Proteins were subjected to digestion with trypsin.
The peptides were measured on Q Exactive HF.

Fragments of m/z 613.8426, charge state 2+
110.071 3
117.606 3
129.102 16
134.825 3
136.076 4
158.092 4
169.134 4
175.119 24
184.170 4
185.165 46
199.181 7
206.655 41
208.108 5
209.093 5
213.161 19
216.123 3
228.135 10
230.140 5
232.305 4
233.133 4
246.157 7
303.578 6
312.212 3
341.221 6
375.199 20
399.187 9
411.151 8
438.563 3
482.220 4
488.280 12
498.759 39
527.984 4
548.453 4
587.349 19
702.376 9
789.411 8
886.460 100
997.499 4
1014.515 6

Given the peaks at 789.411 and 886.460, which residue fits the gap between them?
Observed difference: 97.049. Matching residue: proline (P). Residue mass: 97.053.

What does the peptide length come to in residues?
It has 11 residues.

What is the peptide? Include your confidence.
IVQPSDVIAER
Assignment confidence: 0.99
Close rivals: none found

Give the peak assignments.
158.092 → y1-NH3
175.119 → y1
185.165 → a2
213.161 → b2
228.135 → internal VQ
341.221 → b3
375.199 → y3
399.187 → internal PSDV
488.280 → y4
498.759 → y9-H2O++
587.349 → y5
702.376 → y6
789.411 → y7
886.460 → y8
997.499 → y9-NH3
1014.515 → y9

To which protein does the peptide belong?
Probable ribonuclease FAU-1 (fau-1, Q8U4Q7), residues 30 to 40.

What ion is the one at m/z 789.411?
It is y7 at m/z 789.411: the last 7 residues (SDVIAER), charge 1+.

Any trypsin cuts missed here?
No site was missed.

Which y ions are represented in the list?
y1, y3, y4, y5, y6, y7, y8 and y9.